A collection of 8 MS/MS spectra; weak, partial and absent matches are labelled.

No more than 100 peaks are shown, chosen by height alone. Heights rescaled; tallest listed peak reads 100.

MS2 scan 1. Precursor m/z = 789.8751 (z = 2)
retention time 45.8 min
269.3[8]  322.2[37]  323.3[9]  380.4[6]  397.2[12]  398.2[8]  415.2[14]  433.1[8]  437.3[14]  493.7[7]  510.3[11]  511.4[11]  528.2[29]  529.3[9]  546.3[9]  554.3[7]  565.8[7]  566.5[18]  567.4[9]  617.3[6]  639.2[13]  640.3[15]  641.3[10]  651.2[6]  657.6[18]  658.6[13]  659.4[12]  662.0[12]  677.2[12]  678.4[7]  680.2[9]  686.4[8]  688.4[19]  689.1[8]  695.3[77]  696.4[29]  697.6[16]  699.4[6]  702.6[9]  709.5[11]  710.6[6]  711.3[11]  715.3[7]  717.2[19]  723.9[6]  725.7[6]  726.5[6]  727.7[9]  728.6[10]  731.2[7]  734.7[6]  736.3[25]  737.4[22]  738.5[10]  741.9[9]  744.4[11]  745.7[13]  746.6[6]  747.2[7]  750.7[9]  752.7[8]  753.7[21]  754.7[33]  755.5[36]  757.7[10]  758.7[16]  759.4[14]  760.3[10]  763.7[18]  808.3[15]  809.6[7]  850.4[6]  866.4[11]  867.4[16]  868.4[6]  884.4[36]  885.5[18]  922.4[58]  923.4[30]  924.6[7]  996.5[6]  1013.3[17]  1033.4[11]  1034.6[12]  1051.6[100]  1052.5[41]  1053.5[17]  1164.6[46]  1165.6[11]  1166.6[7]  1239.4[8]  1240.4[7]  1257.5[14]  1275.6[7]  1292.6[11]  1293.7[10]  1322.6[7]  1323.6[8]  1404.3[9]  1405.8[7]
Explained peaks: 269.3 is b3-H2O; 322.2 is y2; 397.2 is b4-H2O; 415.2 is b4; 437.3 is y3; 510.3 is b5-H2O; 528.2 is b5; 529.3 is b5 isotope; 566.5 is y4; 567.4 is y4 isotope; 640.3 is b6-NH3; 677.2 is y5-H2O; 695.3 is y5; 696.4 is y5 isotope; 808.3 is y6; 866.4 is b8-H2O; 867.4 is b8-NH3; 868.4 is b8-NH3 isotope; 884.4 is b8; 885.5 is b8 isotope; 922.4 is y7; 923.4 is y7 isotope; 996.5 is b9-NH3; 1051.6 is y8; 1052.5 is y8 isotope; 1164.6 is y9; 1165.6 is y9 isotope; 1257.5 is b11; 1275.6 is y10-NH3; 1292.6 is y10; 1293.7 is y10 isotope
Sequence: (cam)-AGTQIENIEEDFR, 0.60

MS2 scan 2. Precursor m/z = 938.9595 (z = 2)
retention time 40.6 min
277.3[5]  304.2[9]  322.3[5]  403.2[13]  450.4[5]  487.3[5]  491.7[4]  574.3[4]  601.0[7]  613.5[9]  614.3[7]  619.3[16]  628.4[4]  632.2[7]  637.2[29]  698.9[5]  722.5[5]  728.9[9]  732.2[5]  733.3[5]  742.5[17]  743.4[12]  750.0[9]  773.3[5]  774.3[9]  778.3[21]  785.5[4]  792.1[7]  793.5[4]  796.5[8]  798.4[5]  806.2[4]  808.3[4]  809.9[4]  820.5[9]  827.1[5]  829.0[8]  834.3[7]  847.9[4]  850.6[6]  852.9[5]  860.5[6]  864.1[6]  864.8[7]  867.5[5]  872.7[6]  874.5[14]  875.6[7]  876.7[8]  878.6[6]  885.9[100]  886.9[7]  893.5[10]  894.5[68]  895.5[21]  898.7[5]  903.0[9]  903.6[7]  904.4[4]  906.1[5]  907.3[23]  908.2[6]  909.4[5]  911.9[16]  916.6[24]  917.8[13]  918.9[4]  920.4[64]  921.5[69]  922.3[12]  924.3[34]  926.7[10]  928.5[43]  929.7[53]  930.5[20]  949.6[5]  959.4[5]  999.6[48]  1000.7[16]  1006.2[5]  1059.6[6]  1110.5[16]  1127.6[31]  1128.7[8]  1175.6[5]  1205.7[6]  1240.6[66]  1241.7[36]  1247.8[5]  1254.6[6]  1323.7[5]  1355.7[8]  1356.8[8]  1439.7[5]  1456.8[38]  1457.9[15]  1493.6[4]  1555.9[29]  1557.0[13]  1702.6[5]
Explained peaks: 304.2 is b2-H2O or y2-H2O; 403.2 is b3-H2O; 450.4 is y3; 613.5 is y4; 619.3 is b5-H2O; 637.2 is b5; 722.5 is a6; 728.9 is y12++; 742.5 is y5; 778.3 is y13++ or b13++; 829.0 is y14++; 860.5 is b7-H2O; 878.6 is b7; 928.5 is y7; 929.7 is prec-H2O++; 949.6 is b8; 999.6 is y8; 1000.7 is y8 isotope; 1110.5 is y9-NH3; 1127.6 is y9; 1128.7 is y9 isotope; 1240.6 is y10; 1241.7 is y10 isotope; 1355.7 is y11; 1439.7 is y12-NH3; 1456.8 is y12; 1457.9 is y12 isotope; 1555.9 is y13 or b13
Sequence: (cam)-YTVTDLQAGEEYKFR, 0.70

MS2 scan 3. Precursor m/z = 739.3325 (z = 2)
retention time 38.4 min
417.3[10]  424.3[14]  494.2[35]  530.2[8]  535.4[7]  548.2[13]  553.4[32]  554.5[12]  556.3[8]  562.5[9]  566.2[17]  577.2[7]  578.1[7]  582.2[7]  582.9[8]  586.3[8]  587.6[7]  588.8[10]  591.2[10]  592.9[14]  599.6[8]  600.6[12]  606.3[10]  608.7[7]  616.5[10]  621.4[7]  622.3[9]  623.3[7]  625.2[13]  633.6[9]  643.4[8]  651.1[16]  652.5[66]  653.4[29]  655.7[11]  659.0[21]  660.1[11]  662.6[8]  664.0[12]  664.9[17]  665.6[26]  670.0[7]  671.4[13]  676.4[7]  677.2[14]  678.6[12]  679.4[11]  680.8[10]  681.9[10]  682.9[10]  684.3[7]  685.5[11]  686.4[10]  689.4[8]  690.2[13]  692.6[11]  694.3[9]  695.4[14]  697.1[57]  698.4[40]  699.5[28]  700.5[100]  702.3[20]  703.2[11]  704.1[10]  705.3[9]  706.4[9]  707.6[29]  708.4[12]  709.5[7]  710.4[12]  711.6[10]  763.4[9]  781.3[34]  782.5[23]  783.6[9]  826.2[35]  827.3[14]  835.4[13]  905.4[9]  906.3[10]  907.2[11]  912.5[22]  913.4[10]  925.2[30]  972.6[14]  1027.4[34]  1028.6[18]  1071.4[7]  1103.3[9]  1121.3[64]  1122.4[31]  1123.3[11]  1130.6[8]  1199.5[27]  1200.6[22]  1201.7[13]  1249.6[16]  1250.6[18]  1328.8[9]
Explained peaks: 535.4 is b5-H2O; 553.4 is b5; 554.5 is b5 isotope; 566.2 is y5; 652.5 is b6; 653.4 is b6 isotope; 697.1 is y6; 763.4 is b7-H2O; 781.3 is b7; 826.2 is y7; 827.3 is y7 isotope; 912.5 is b8; 913.4 is b8 isotope; 925.2 is y8; 1027.4 is b9; 1028.6 is b9 isotope; 1121.3 is y10; 1122.4 is y10 isotope; 1199.5 is b11; 1200.6 is b11 isotope; 1249.6 is y11; 1328.8 is b12
Sequence: VEKPVVEMDGDEM, 0.99
Modifications: none
Cleavages seen: 9 of 12
Termini: one end was not made by the enzyme
Order not fixed by the main ion series: V1-E2, P4-V5, G10-D11

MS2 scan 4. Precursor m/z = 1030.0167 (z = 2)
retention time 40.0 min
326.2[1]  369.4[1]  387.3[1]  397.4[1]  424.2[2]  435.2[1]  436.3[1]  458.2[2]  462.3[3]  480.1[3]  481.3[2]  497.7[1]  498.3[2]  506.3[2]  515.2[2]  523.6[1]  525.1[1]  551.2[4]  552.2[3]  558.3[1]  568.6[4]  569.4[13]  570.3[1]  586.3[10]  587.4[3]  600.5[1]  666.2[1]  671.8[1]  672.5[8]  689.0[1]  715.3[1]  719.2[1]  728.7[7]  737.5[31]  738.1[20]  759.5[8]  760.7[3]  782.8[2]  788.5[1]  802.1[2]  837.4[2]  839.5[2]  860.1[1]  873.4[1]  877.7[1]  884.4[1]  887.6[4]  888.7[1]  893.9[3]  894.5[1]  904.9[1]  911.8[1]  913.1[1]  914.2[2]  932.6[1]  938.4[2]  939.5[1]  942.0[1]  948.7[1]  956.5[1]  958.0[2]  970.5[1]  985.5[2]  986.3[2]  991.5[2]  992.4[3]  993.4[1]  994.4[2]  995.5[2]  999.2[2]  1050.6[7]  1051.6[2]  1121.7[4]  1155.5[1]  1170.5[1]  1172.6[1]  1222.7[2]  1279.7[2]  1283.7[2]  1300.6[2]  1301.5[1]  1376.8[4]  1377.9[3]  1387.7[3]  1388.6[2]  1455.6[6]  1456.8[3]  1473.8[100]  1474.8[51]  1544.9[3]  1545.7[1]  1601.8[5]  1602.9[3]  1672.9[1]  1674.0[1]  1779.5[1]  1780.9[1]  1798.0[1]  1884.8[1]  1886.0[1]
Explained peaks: 458.2 is b4; 462.3 is y4; 515.2 is b5; 569.4 is b6-NH3; 570.3 is b6-NH3 isotope; 586.3 is b6; 587.4 is b6 isotope; 672.5 is y6; 737.5 is y14++; 759.5 is y7; 760.7 is y7 isotope; 887.6 is y8; 888.7 is y8 isotope; 893.9 is y18++; 992.4 is b11-NH3; 993.4 is b11-NH3 isotope; 1050.6 is y9; 1051.6 is y9 isotope; 1121.7 is y10; 1300.6 is b13; 1301.5 is b13 isotope; 1376.8 is y13; 1377.9 is y13 isotope; 1387.7 is b14; 1388.6 is b14 isotope; 1473.8 is y14; 1474.8 is y14 isotope; 1544.9 is y15; 1545.7 is y15 isotope; 1601.8 is y16; 1602.9 is y16 isotope
Sequence: (cam)-NTNAGAPPGTAYQSPLSLSR, 0.55

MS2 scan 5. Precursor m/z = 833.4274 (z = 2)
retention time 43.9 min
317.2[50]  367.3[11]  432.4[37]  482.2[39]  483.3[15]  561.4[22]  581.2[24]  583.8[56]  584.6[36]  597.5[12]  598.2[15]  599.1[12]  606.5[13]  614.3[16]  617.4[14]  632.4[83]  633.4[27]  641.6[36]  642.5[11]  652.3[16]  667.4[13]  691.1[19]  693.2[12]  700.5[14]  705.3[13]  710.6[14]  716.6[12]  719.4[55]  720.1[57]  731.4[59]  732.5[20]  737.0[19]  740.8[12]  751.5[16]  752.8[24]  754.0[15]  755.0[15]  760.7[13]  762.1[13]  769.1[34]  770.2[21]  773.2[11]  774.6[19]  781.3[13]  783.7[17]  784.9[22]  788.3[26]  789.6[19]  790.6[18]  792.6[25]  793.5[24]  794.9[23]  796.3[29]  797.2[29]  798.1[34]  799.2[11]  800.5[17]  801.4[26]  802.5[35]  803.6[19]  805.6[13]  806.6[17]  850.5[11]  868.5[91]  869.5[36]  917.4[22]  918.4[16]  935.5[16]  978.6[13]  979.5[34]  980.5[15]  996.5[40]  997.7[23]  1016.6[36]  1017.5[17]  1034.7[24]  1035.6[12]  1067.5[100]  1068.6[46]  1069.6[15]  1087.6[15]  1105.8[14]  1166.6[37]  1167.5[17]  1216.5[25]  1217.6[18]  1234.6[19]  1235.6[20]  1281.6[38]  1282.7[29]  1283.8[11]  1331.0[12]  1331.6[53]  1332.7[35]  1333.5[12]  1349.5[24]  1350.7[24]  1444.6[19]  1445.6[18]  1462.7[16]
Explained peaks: 317.2 is y3; 367.3 is b4-H2O; 482.2 is b5-H2O; 483.3 is b5-H2O isotope; 561.4 is y5; 583.8 is y11++; 614.3 is y6-H2O; 632.4 is y6; 633.4 is y6 isotope; 641.6 is y12++; 652.3 is b7-H2O; 691.1 is y13++; 719.4 is y14++; 731.4 is y7; 732.5 is y7 isotope; 769.1 is y15++; 868.5 is y8; 869.5 is y8 isotope; 917.4 is b9-H2O; 935.5 is b9; 996.5 is y9; 997.7 is y9 isotope; 1067.5 is y10; 1068.6 is y10 isotope; 1166.6 is y11; 1167.5 is y11 isotope; 1216.5 is b12-H2O; 1234.6 is b12; 1281.6 is y12; 1282.7 is y12 isotope; 1331.6 is b13-H2O; 1332.7 is b13-H2O isotope; 1444.6 is b14-H2O; 1445.6 is b14-H2O isotope; 1462.7 is b14
Sequence: EVGVDVAQHVAEDLGK, 0.99
Modifications: none
Cleavages seen: 14 of 15
Termini: one end was not made by the enzyme
Order not fixed by the main ion series: G15-K16

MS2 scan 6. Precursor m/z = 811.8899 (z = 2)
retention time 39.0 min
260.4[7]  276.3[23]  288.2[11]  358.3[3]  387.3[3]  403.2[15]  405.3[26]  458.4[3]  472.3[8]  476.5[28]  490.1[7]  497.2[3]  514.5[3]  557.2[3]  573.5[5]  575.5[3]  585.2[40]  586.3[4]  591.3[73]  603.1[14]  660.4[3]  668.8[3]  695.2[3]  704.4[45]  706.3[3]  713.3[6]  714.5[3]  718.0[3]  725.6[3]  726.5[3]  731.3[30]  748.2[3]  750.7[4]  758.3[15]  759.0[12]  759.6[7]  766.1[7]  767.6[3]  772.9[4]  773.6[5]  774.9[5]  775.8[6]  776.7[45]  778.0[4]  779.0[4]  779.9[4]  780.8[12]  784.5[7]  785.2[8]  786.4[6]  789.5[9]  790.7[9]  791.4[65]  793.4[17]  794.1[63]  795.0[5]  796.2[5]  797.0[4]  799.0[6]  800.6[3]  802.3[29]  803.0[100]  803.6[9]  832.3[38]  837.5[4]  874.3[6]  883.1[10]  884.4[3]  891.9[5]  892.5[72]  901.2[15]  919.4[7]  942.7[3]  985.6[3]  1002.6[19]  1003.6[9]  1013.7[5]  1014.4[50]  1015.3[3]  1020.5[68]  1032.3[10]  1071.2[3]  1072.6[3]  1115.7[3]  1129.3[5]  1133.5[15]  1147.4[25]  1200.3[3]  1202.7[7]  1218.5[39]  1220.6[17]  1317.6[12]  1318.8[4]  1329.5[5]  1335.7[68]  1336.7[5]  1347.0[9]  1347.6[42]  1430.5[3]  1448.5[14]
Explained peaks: 276.3 is y2; 288.2 is b2; 403.2 is b3; 405.3 is y3; 472.3 is b4-H2O; 476.5 is y4; 490.1 is b4; 585.2 is b5-H2O; 591.3 is y5; 704.4 is y6; 713.3 is b6-H2O; 714.5 is b6-H2O isotope; 718.0 is y13++; 731.3 is b6; 791.4 is y7; 803.0 is prec-H2O++; 832.3 is b7; 874.3 is y8-H2O; 892.5 is y8; 919.4 is b8; 1002.6 is y9-H2O; 1003.6 is y9-H2O isotope; 1014.4 is b9-H2O; 1015.3 is b9-H2O isotope; 1020.5 is y9; 1115.7 is y10-H2O; 1133.5 is y10; 1202.7 is y11-H2O; 1218.5 is b11; 1220.6 is y11; 1317.6 is y12-H2O; 1318.8 is y12-H2O isotope; 1329.5 is b12-H2O; 1335.7 is y12; 1336.7 is y12 isotope; 1347.6 is b12
Sequence: (cam)-MVDSLQTSLDAETR, 0.90
Modifications: carbamidomethylation on the N-terminus
Cleavages seen: 12 of 13
Order not fixed by the main ion series: T13-R14

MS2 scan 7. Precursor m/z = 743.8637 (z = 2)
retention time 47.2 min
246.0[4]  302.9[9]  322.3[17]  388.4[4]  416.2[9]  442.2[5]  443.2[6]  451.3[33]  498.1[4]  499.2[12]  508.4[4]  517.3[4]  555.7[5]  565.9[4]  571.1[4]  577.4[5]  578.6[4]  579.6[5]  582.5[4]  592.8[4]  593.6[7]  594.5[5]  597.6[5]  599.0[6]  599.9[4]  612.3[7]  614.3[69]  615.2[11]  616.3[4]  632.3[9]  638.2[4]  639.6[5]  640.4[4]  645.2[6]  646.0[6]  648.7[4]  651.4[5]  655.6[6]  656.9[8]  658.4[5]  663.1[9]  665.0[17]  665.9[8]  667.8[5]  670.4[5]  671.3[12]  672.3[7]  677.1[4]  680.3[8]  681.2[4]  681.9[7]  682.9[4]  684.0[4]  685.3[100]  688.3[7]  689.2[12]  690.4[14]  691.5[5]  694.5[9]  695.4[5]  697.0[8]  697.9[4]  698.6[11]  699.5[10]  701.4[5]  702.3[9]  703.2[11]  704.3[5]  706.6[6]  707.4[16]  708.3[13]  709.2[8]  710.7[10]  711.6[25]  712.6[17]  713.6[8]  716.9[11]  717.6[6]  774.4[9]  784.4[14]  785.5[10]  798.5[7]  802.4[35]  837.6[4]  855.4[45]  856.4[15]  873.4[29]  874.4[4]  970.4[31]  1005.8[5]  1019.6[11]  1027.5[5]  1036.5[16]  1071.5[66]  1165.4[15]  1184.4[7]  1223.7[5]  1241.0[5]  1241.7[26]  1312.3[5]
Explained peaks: 246.0 is b2; 322.3 is y2; 416.2 is b4; 451.3 is y3; 499.2 is b5-H2O; 517.3 is b5; 592.8 is y10++; 614.3 is y4; 615.2 is y4 isotope; 632.3 is b6; 671.3 is b7-H2O; 672.3 is b7-H2O isotope; 685.3 is y5; 689.2 is b7; 774.4 is a8; 784.4 is b8-H2O; 798.5 is y6; 802.4 is b8; 855.4 is y7; 856.4 is y7 isotope; 873.4 is b9; 874.4 is b9 isotope; 970.4 is y8; 1036.5 is b10; 1071.5 is y9; 1165.4 is b11; 1223.7 is y11-H2O; 1241.7 is y11
Sequence: (cam)-STGLTDGIAYEFR, 0.85
Modifications: carbamidomethylation on the N-terminus
Cleavages seen: 10 of 12
Order not fixed by the main ion series: S1-T2, F12-R13

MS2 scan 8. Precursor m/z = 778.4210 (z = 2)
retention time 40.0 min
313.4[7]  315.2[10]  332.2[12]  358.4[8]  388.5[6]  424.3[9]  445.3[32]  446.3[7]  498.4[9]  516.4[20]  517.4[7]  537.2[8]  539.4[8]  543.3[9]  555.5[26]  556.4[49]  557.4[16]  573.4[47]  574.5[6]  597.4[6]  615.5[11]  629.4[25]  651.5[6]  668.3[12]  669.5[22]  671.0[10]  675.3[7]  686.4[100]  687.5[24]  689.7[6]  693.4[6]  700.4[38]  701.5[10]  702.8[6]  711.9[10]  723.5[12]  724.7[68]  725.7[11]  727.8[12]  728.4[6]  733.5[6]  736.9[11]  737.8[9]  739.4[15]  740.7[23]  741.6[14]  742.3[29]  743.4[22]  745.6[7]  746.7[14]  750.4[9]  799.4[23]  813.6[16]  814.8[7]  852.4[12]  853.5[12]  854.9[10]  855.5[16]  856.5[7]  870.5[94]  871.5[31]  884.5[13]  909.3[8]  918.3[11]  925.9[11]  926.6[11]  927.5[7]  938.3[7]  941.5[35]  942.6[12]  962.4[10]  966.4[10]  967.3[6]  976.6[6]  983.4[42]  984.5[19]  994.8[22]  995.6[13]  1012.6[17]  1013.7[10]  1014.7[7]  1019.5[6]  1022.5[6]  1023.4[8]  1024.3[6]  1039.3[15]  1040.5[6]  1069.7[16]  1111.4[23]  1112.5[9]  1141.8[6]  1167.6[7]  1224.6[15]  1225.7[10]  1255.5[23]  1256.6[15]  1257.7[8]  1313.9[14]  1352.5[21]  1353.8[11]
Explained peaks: none made
Sequence: none found

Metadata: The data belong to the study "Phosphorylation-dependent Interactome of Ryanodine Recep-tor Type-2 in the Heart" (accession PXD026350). Sample from Mus musculus. The study maps proteins that bind the cardiac ryanodine receptor RyR2 in mouse ventricles and asks how phosphorylation at serine 2814 changes these interactions. Wild-type ventricular lysates were pulled down with anti-RyR2 antibody, IgG isotype control or beads only. Parallel anti-RyR2 pull-downs were done from wild-type, S2814A (non-phosphorylatable) and S2814D (phosphomimetic) knock-in mice. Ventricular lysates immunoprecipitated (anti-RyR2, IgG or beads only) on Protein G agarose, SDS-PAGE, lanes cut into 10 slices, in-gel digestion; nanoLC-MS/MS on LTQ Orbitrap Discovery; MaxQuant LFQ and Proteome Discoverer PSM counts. The sample: material: heart ventricle lysate; treatment: anti-RyR2 antibody. Cleaved with trypsin. Spectra were acquired by CID fragmentation; the instrument was LTQ Orbitrap Discovery. The fragment scans are low resolution (about ±0.5 m/z).